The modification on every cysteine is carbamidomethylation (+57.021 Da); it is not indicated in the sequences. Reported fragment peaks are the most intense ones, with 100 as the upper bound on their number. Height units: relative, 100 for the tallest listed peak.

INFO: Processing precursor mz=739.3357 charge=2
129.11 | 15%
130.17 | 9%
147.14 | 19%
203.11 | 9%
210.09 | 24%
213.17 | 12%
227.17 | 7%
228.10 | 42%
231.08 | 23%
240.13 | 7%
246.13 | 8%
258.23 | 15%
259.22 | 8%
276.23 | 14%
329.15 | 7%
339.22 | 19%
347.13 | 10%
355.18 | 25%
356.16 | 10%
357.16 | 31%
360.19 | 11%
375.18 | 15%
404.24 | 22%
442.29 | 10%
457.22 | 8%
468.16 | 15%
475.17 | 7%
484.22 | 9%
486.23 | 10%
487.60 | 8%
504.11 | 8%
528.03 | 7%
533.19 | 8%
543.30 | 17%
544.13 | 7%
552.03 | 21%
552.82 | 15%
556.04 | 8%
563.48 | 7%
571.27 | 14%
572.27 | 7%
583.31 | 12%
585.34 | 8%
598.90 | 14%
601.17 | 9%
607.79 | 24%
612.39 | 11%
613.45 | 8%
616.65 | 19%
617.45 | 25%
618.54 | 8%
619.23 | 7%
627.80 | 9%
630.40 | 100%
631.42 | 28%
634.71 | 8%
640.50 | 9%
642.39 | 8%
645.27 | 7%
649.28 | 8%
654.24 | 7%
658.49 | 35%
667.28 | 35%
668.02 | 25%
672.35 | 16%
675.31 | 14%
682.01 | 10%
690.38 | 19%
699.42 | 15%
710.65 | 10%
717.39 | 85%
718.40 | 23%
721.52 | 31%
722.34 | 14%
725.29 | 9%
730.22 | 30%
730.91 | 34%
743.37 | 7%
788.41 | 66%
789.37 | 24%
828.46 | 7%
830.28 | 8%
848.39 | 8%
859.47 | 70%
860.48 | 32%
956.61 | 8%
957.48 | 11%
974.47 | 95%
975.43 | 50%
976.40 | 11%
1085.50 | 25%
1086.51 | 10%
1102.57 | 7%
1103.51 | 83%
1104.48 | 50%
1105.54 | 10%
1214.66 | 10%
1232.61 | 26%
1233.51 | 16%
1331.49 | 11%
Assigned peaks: 147.14 [y1 +K] | 276.23 [y2 +E] | 404.24 [y3 +K] | 533.19 [y4 +E] | 630.40 [y5 +P] | 717.39 [y6 +S] | 788.41 [y7 +A] | 859.47 [y8 +A] | 974.47 [y9 +D] | 1103.51 [y10 +Q(+0.98)] | 1232.61 [y11 +E] | 667.28 [y12²⁺ +T] | 246.13 [b3 +GST] | 375.18 [b4 +E] | 504.11 [b5 +Q(+0.98)] | 619.23 [b6 +D] | 690.38 [b7 +A] | 848.39 [b9 +AS] | 1331.49 [b13] | 129.11 [y1-H2O] | 612.39 [y5-H2O] | 699.42 [y6-H2O] | 956.61 [y9-H2O] | 957.48 [y9-NH3] | 1085.50 [y10-H2O] | 228.10 [b3-H2O] | 357.16 [b4-H2O] | 486.23 [b5-H2O] | 601.17 [b6-H2O] | 672.35 [b7-H2O] | 743.37 [b8-H2O] | 830.28 [b9-H2O] | 347.13 [a4] | 730.22 [p-H2O²⁺] | 631.42 [y5+i] | 718.40 [y6+i] | 789.37 [y7+i] | 860.48 [y8+i] | 975.43 [y9+i] | 1104.48 [y10+i] | 1233.51 [y11+i]
ID: GSTEQ(+0.98)DAASPEKEK (very strong)
Mods: deamidation on Q5 | Formula: C59H96N16O28 | Calculated mass: 1476.6580 Da | Precursor mass error: -0.8 ppm | Share of listed intensity explained: 61% | Backbone bonds with an ion: 12 of 13 | Stretches of unproven order: G1-S2

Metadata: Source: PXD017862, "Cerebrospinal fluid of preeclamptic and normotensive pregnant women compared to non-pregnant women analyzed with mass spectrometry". The material is from Homo sapiens. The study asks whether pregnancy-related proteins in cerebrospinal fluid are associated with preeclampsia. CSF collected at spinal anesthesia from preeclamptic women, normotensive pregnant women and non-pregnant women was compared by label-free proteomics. Experimental condition: material: cerebrospinal fluid; clinical group: non-pregnant. Proteins were cut into peptides with trypsin. Precursors were fragmented using HCD; instrument: Orbitrap Fusion Lumos. Low-resolution MS/MS; allow 0.5 m/z on fragment masses.